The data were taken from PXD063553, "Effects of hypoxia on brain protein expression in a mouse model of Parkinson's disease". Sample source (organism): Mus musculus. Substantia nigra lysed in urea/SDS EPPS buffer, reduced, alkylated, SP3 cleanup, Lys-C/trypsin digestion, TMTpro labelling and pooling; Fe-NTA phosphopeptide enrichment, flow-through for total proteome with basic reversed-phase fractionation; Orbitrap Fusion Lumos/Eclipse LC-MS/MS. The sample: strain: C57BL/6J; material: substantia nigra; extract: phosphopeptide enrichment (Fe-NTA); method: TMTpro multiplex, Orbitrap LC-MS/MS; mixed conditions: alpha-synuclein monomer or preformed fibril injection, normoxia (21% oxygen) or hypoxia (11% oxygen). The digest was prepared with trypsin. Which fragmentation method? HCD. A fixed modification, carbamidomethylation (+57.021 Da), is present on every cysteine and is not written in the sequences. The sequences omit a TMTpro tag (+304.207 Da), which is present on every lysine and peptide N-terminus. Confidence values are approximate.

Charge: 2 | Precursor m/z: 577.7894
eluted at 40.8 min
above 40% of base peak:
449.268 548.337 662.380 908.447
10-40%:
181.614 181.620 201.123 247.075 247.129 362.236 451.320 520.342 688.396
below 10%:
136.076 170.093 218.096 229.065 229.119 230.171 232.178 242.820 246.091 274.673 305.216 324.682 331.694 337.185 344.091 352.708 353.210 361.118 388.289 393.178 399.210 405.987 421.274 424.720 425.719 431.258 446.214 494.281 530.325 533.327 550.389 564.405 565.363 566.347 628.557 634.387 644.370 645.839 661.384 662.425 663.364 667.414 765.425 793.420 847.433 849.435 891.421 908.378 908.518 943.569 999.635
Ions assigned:
247.13 → y2
362.24 → b1
449.27 → b2
548.34 → b3
662.38 → b4
793.42 → b5
908.45 → b6
229.12 → y2-H2O
431.26 → b2-H2O
530.33 → b3-H2O
644.37 → b4-H2O
891.42 → b6-NH3
421.27 → a2
520.34 → a3
634.39 → a4
765.43 → a5
218.10 → int NM-CO
246.09 → int NM
247.08 → int MD
361.12 → int NMD
305.22 → tag ion
Sequence: GSVNMDLD [very strong, 99%]
Modifications: only the fixed ones; Elemental formula: C41[13C]7H80N10[15N]2O18S; Theoretical neutral mass: 1153.5610 Da; Taxon: Mus musculus